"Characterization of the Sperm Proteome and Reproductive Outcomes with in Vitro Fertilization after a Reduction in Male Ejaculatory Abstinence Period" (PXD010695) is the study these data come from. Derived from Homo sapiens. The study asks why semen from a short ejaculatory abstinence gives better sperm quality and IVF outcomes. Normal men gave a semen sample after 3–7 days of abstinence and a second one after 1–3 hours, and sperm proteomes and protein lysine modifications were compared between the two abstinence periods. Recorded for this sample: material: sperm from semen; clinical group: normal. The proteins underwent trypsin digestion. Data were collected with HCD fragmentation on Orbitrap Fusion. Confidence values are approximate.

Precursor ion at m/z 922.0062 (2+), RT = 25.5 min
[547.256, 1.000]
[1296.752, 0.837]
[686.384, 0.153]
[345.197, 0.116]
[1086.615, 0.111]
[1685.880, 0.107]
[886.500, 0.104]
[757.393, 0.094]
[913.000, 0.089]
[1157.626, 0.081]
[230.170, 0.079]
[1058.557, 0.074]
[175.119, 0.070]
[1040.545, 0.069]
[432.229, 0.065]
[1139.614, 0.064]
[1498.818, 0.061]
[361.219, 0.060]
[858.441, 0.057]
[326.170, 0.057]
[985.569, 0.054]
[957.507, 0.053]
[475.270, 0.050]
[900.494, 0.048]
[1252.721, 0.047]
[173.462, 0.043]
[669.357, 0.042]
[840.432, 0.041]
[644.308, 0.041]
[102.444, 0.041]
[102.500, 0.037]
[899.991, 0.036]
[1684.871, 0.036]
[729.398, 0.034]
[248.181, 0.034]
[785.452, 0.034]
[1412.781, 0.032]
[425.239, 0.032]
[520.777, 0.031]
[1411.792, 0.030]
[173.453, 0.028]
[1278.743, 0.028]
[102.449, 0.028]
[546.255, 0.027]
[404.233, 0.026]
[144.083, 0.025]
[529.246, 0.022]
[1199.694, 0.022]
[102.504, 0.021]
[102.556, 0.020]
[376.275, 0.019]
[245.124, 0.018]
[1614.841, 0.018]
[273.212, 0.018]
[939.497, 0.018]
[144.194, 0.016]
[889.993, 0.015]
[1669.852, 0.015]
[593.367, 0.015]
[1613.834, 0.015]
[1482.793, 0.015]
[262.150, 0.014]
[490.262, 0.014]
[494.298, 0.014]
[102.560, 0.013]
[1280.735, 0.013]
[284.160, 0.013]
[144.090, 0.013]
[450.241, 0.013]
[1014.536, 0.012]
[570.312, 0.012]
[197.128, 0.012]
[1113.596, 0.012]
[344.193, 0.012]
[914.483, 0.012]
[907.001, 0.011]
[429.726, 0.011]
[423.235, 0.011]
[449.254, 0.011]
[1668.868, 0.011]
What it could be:
* (tmt)-DSDPITVTVPVEVSR	99%
Modified residues: a TMT 6/10/11-plex tag on the N-terminus; Chemical formula: C77[13C]4H136N19[15N]O28; Calculated mass: 1841.9937 Da; Backbone bonds with an ion: 13 of 14; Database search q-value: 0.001; Measured neutral mass: 1841.998 Da; Residues the ladder does not order: P10-V11
Fragment assignments: 175.119 is y1; 197.128 is internal VP; 230.170 is tag ion; 245.124 is y2-NH3; 262.150 is y2; 326.170 is internal DPI; 344.193 is y3-NH3; 345.197 is b1; 361.219 is y3; 404.233 is a2; 425.239 is internal VPVE; 432.229 is b2; 490.262 is y4; 529.246 is b3-H2O; 547.256 is b3; 644.308 is b4; 669.357 is y6-NH3; 686.384 is y6; 729.398 is a5; 757.393 is b5; 785.452 is y7; 840.432 is b6-H2O; 858.441 is b6; 886.500 is y8; 913.000 is prec-H2O^2; 939.497 is b7-H2O; 957.507 is b7; 985.569 is y9; 1040.545 is b8-H2O; 1058.557 is b8; 1086.615 is y10; 1139.614 is b9-H2O; 1157.626 is b9; 1199.694 is y11; 1278.743 is y12-H2O; 1296.752 is y12; 1411.792 is y13; 1482.793 is b12; 1498.818 is y14